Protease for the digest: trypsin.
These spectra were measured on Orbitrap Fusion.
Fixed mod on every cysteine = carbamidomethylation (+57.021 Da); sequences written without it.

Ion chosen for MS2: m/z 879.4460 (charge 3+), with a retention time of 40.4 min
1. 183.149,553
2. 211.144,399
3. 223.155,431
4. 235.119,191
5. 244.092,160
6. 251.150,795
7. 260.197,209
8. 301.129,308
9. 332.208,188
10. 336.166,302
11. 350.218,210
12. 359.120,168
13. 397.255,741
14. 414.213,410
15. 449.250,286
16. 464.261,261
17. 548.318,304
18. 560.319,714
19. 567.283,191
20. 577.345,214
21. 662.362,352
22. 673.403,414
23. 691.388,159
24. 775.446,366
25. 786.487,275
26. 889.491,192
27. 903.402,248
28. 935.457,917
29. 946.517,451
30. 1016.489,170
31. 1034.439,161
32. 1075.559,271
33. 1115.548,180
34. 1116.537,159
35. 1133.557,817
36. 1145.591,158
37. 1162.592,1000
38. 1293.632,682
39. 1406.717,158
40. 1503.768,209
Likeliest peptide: TPHLVNLNEDPLMSECLLYHIK
Certainty: very strong, 99%
Other possibilities: none close
PTMs: only the fixed ones | Theoretical neutral mass: 2635.3138 Da | Bonds covered: 17 of 21 | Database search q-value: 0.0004 | Taxon: Homo sapiens | Neutral mass: 2635.316 Da | Residues whose order the peaks leave open: T1-H3, E9-D10, I21-K22
Peak identities:
183.149	int. PL-CO
211.144	int. PL
223.155	int. HL-CO
235.119	int. PH
244.092	int. NE
251.150	int. HL
260.197	y2
301.129	int. YH
336.166	b3
350.218	int. HLV
359.120	int. NED
397.255	y3
414.213	int. LYH
449.250	b4
464.261	int. HLVN
548.318	b5
560.319	y4
567.283	b10^2
662.362	b6
673.403	y5
775.446	b7
786.487	y6
889.491	b8
946.517	y7
1075.559	y8
1115.548	b10-H2O
1116.537	b10-NH3
1133.557	b10
1162.592	y9
1293.632	y10
1406.717	y11
1503.768	y12